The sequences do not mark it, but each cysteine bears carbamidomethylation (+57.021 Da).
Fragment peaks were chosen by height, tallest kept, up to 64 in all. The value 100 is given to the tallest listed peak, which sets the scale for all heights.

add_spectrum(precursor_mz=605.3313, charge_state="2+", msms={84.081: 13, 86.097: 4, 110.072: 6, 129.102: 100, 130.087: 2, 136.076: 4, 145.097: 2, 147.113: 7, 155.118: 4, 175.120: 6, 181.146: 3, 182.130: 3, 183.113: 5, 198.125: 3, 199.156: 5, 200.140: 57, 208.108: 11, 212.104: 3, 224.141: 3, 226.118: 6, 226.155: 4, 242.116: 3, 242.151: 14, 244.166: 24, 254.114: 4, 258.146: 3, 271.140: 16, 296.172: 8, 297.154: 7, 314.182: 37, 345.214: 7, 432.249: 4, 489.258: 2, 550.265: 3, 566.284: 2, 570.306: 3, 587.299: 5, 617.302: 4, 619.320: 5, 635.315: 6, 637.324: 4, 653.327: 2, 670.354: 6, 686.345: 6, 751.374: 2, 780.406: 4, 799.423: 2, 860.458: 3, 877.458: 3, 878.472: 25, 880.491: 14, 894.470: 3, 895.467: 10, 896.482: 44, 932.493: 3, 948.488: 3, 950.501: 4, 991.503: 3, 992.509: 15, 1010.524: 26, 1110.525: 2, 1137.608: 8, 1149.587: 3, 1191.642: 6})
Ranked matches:
1) AKNPLTH(+15.99)STPK 0.45
2) AKNP(+15.99)LTHSTPK 0.25
The fragments leave the site open.
Neutral mass: 1208.648 Da
Interpreted peaks, taking the likeliest candidate: immonium K-NH3 (84.081) | immonium L/I (86.097) | immonium H (110.072) | y1-H2O (129.102) | y1-NH3 (130.087) | y1 (147.113) | b2-H2O (182.130) | b2-NH3 (183.113) | b2 (200.140) | NP internal (212.104) | y2-H2O (226.155) | y2 (244.166) | b3-H2O (296.172) | b3-NH3 (297.154) | b3 (314.182) | y3 (345.214) | y4 (432.249) | PLTH(+15.99)ST internal (653.327) | y6 (686.345) | y7 (799.423) | y8-H2O (878.472) | y8 (896.482) | b9-H2O (948.488) | y9-H2O (992.509) | y9 (1010.524)

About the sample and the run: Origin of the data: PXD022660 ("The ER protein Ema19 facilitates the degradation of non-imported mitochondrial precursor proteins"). The study's record names Chlamydomonas reinhardtii and Saccharomyces cerevisiae. The digesting enzyme was trypsin. Instrument used: Q Exactive HF. Fragment peaks have been charge-reduced to 1+ wherever their charge could be determined.